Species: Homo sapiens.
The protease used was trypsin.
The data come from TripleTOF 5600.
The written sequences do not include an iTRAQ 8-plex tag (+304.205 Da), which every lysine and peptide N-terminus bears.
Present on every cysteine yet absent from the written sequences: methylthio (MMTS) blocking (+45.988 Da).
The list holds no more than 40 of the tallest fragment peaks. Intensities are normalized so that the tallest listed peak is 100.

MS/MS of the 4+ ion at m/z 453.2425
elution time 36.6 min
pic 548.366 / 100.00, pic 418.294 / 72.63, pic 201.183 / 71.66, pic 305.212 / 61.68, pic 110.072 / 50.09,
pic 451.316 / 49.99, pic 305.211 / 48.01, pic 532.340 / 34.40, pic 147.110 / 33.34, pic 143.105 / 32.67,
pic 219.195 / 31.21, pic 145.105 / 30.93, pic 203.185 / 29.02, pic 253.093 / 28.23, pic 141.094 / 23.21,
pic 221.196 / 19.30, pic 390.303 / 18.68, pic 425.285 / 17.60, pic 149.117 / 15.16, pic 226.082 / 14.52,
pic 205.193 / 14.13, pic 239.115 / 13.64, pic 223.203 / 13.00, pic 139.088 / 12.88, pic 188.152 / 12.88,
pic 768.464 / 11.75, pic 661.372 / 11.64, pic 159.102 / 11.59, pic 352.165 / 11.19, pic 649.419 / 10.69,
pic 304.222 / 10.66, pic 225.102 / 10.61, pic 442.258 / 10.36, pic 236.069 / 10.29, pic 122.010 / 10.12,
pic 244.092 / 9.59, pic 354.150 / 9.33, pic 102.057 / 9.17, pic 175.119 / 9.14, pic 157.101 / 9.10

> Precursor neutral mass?
Taking the proton mass 1.00728 off the m/z and then multiplying by 4 gives 1808.941 Da.

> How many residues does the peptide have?
10 residues in total.

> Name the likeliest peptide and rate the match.
LNECVDHTPK
Match confidence: very strong, 99%

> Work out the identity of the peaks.
451.316 -> y1 | 548.366 -> y2 | 649.419 -> y3 | 418.294 -> b1 | 532.340 -> b2 | 661.372 -> b3 | 768.464 -> y4-H2O | 442.258 -> y5-H2O++ | 390.303 -> a1 | 110.072 -> immonium H | 305.211 -> intact tag

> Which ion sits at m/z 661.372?
The peak at m/z 661.372 belongs to b3, i.e. the first 3 residues (LNE), charge 1+.

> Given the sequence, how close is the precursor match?
Theoretical m/z = 453.2416, thus error = +1.9 ppm.

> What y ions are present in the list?
y1, y2 and y3.

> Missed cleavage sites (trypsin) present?
None present.